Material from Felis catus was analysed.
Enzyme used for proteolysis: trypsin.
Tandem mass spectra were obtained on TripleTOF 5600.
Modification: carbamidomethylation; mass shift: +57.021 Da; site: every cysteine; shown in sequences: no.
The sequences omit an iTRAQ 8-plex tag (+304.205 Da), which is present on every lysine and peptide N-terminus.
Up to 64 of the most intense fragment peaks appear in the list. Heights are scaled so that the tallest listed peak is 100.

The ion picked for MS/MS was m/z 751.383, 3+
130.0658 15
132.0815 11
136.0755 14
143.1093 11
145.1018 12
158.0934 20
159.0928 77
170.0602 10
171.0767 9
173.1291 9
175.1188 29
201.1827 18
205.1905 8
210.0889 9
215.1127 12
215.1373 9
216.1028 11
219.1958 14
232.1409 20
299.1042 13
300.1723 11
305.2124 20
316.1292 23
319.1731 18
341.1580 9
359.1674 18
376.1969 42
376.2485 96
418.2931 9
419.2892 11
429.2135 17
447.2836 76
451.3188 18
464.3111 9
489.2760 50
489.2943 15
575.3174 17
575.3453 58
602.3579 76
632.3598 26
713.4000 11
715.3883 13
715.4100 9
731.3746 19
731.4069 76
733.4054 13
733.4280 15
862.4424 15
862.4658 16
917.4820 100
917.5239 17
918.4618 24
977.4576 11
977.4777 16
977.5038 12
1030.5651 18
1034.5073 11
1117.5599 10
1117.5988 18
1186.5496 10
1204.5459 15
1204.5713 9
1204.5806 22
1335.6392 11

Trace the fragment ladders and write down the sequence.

The neutral mass of the precursor (m/z 751.383, 3+) is 2251.127 Da.

For the y series, read from the C-terminus and start from water plus a proton (19.018):
y1 175.1188: +156.1010 = R
y2 232.1409: +57.0221 = G
y3 319.1731: +87.0322 = S
y4 376.1969: +57.0238 = G
y5 489.2760: +113.0791 = L/I
y6 602.3579: +113.0819 = L/I
y7 731.4069: +129.0490 = E
y8 917.4820: +186.0751 = W
y9 1030.5651: +113.0831 = L/I
y10 1117.5988: +87.0337 = S
Gap between the last y ion and the whole peptide (MH+): 1134.54 = a gap of unknown composition

b series, N-terminal end first, starting from the mass of a proton (1.007):
b1 376.2485: +375.2412 = A with the terminal +304.21
b2 447.2836: +71.0351 = A
b3 575.3453: +128.0617 = Q
b4 632.3598: +57.0145 = G
b5 733.4054: +101.0456 = T
b6 862.4658: +129.0604 = E
b7 977.4777: +115.0119 = D
b8 1034.5073: +57.0296 = G

Between the cleavages of b 1034.5073 and y 1117.5988, by the precursor mass: 101.04 = T

AAQGTEDGTSLWELLGSGR, calculated mass 2251.139 Da, is the peptide that was matched. Caveat: nothing in these steps tells L from I.

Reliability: 99%
Fragment assignments: y1 +R = 175.1188, y2 +G = 232.1409, y3 +S = 319.1731, y4 +G = 376.1969, y5 +L = 489.2760, y6 +L = 602.3579, y7 +E = 731.4069, y8 +W = 917.4820, y9 +L = 1030.5651, y10 +S = 1117.5988, b1 +A = 376.2485, b2 +A = 447.2836, b3 +Q = 575.3453, b4 +G = 632.3598, b5 +T = 733.4054, b6 +E = 862.4658, b7 +D = 977.4777, b8 +G = 1034.5073, y1-NH3 = 158.0934, y2-NH3 = 215.1127, y4-NH3 = 359.1674, y7-H2O = 713.4000, b5-H2O = 715.4100, b9-H2O = 1117.5599, b10-H2O = 1204.5713, a2 = 419.2892, int. LW = 300.1723, int. WE = 316.1292, int. LWE = 429.2135, imm. W = 159.0928, cleaved tag = 305.2124